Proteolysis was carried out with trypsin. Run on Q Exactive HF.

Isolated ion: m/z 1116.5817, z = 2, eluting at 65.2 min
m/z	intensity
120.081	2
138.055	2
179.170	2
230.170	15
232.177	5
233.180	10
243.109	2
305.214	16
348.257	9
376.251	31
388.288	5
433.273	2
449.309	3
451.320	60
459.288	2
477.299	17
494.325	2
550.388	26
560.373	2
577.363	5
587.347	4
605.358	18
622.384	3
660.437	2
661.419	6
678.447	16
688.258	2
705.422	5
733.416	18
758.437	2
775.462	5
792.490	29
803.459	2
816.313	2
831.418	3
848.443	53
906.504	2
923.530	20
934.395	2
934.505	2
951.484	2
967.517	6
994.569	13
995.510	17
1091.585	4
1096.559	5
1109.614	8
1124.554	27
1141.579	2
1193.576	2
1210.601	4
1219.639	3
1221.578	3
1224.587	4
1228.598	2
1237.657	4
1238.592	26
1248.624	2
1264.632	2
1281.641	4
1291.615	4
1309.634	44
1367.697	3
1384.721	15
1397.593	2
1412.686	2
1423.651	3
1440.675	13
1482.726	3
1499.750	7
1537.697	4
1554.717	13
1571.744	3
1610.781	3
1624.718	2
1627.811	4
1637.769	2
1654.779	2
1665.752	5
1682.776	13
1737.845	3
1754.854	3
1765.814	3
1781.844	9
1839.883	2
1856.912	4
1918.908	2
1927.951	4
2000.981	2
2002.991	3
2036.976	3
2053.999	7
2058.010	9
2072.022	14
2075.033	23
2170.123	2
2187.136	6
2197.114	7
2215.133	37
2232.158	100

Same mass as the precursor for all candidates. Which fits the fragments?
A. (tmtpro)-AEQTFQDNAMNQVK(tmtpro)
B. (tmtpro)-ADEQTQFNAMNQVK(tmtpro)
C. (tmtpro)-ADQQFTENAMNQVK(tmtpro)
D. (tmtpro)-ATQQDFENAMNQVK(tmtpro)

Answer: D
Ion matches (b and y): 15 for A, 15 for B, 17 for C and 24 for D.

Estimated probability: 99%
Peak annotations: Imm-F = 120.081; int(NQ) = 243.109; cleaved tag = 305.214; a(1)+ = 348.257; b(1)+ = 376.251; a(2)+ = 449.309; y(1)+ = 451.320; b(2)-H2O+ = 459.288; b(2)+ = 477.299; y(2)+ = 550.388; a(3)+ = 577.363; b(3)-H2O+ = 587.347; b(3)+ = 605.358; y(3)-H2O+ = 660.437; y(3)-NH3+ = 661.419; y(3)+ = 678.447; a(4)+ = 705.422; b(4)+ = 733.416; y(4)-NH3+ = 775.462; y(4)+ = 792.490; b(5)-NH3+ = 831.418; b(5)+ = 848.443; y(5)-NH3+ = 906.504; y(5)+ = 923.530; a(6)+ = 967.517; y(6)+ = 994.569; b(6)+ = 995.510; y(7)-NH3+ = 1091.585; a(7)+ = 1096.559; b(7)+ = 1124.554; a(8)+ = 1210.601; y(8)-H2O+ = 1219.639; b(8)-NH3+ = 1221.578; y(8)+ = 1237.657; b(8)+ = 1238.592; a(9)+ = 1281.641; b(9)-H2O+ = 1291.615; b(9)+ = 1309.634; y(9)-NH3+ = 1367.697; y(9)+ = 1384.721; a(10)+ = 1412.686; b(10)-NH3+ = 1423.651; b(10)+ = 1440.675; y(10)-NH3+ = 1482.726; y(10)+ = 1499.750; b(11)-NH3+ = 1537.697; b(11)+ = 1554.717; y(11)-NH3+ = 1610.781; y(11)+ = 1627.811; a(12)+ = 1654.779; b(12)-NH3+ = 1665.752; b(12)+ = 1682.776; y(12)-H2O+ = 1737.845; b(13)+ = 1781.844; y(13)-NH3+ = 1839.883; y(13)+ = 1856.912; p+ = 2232.158